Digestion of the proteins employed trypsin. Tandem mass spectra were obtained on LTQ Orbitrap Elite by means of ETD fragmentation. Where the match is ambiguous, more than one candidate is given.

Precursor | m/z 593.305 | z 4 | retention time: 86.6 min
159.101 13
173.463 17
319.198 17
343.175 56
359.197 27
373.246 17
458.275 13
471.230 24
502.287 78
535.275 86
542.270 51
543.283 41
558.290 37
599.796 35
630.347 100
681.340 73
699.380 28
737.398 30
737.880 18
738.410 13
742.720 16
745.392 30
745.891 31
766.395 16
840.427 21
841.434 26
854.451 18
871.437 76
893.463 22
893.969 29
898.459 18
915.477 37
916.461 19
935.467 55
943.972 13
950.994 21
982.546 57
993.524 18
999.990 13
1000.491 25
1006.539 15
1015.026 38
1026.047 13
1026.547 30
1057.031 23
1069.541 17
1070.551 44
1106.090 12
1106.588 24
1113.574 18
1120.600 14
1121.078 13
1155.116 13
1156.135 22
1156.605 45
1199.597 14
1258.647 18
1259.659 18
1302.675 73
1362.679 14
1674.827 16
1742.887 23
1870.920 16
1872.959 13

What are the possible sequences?
ELLEQNPGKFEELERAAGDPK
Confidence: 0.99

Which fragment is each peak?
343.175 = z3+, 373.246 = c3+, 471.230 = z5+, 502.287 = c4+, 535.275 = z10++, 542.270 = z6+, 543.283 = z15+++, 558.290 = y6+, 599.796 = z11++, 630.347 = c5+, 699.380 = z7+H+, 841.434 = c7+, 871.437 = z16++, 898.459 = c8+, 915.477 = c15++, 935.467 = z17++, 950.994 = c16++, 999.990 = z18++, 1000.491 = z18++ M+1, 1015.026 = c18++, 1069.541 = z10+, 1070.551 = z10+H+, 1199.597 = z11+H+, 1302.675 = c11+

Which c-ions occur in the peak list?
c3, c4, c5, c7, c8, c11, c15, c16 and c18.

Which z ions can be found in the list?
z3, z5, z6, z10, z11, z15, z16, z17 and z18.

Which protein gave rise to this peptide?
TBC1 domain family member 10B (Tbc1d10b, Q8BHL3), residues 364 to 384.